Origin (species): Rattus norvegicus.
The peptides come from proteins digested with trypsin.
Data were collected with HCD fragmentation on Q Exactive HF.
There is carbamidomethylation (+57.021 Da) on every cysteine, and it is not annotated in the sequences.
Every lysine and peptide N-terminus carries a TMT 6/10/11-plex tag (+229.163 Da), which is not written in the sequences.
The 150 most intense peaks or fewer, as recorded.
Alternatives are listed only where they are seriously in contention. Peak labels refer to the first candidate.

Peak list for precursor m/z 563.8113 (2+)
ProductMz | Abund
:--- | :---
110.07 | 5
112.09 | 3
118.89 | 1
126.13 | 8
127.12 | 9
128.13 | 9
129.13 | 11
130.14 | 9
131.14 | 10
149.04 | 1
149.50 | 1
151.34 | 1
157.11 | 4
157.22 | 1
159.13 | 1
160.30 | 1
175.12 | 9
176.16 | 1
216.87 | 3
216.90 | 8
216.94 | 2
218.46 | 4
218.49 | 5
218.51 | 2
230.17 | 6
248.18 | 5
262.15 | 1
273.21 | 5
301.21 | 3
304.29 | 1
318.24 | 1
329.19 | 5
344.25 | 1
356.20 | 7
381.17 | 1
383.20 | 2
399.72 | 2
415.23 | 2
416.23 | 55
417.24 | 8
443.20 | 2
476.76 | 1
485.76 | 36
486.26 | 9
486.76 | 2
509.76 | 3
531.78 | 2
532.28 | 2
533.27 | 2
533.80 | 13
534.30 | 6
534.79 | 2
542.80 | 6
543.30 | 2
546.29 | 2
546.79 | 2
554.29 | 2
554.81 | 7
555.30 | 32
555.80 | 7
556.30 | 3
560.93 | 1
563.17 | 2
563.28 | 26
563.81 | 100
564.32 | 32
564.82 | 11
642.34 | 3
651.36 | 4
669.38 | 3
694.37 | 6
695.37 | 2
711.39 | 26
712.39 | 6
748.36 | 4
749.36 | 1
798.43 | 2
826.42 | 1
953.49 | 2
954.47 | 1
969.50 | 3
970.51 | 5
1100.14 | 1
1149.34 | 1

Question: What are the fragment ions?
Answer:
| m/z | ion |
|---|---|
| 175.12 | y1 |
| 329.19 | y3 |
| 711.39 | y6 |
| 356.20 | y6++ |
| 826.42 | y7 |
| 301.21 | b1 |
| 416.23 | b2 |
| 642.34 | b4 |
| 798.43 | b5 |
| 399.72 | b5++ |
| 476.76 | b7++ |
| 157.11 | y1-H2O |
| 694.37 | y6-NH3 |
| 273.21 | a1 |
| 554.81 | parent-H2O++ |
| 555.30 | parent-NH3++ |
| 563.81 | parent++ |
| 383.20 | int. PER |
| 112.09 | imm. R-NH3 |
| 230.17 | whole tag |
| 126.13 | tag reporter |
| 127.12 | tag reporter |
| 128.13 | tag reporter |
| 129.13 | tag reporter |
| 130.14 | tag reporter |
| 131.14 | tag reporter |
| 417.24 | b2 13C |
| 555.80 | parent-NH3++ 13C |
| 556.30 | parent-NH3++ 13C2 |
| 695.37 | y6-NH3 13C |
| 712.39 | y6 13C |

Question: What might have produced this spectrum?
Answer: ADPERPGR (strong, 90%)

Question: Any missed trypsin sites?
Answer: Zero.

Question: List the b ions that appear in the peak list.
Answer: b1, b2, b4, b5 and b7.

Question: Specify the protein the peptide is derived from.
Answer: Sharpin (Sharpin, Q9EQL9), residues 47 to 54.

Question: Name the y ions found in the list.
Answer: y1, y3, y6 and y7.